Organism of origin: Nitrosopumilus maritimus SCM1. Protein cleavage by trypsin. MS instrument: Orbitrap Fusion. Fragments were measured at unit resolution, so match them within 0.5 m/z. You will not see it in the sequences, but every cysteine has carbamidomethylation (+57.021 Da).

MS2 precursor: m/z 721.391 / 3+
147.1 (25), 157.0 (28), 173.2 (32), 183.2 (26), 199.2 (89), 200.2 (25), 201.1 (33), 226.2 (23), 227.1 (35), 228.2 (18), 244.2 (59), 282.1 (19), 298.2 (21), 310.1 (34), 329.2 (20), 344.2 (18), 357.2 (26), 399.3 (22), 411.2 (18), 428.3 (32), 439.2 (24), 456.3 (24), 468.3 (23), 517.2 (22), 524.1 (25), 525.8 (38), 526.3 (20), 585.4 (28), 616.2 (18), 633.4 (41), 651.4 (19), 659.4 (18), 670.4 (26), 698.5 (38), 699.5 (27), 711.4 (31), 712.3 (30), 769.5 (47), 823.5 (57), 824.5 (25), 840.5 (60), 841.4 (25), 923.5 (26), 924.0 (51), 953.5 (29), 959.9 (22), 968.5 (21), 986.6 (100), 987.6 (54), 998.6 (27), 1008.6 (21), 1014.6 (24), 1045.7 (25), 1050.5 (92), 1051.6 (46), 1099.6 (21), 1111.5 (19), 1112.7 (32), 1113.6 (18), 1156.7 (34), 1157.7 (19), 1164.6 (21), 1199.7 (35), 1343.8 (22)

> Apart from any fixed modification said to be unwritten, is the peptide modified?
No.

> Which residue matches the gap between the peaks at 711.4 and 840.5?
Taking the difference yields 129.1, in agreement with glutamate (E), residue mass 129.0.

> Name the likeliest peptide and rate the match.
KPFLVLATQNPIENEGTYK
Assignment confidence: 99%
Next best: none found

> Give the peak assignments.
- y1, 147.1
- y2, 310.1
- y3, 411.2
- y4, 468.3
- y6, 711.4
- y7, 840.5
- y8, 953.5
- y9, 1050.5
- y9(2+), 525.8
- y10, 1164.6
- b2, 226.2
- b5, 585.4
- b6, 698.5
- b7, 769.5
- b9, 998.6
- b10, 1112.7
- b18(2+) or y18-H2O(2+), 1008.6
- y7 M+1, 841.4
- y9 M+1, 1051.6
- b10 M+1, 1113.6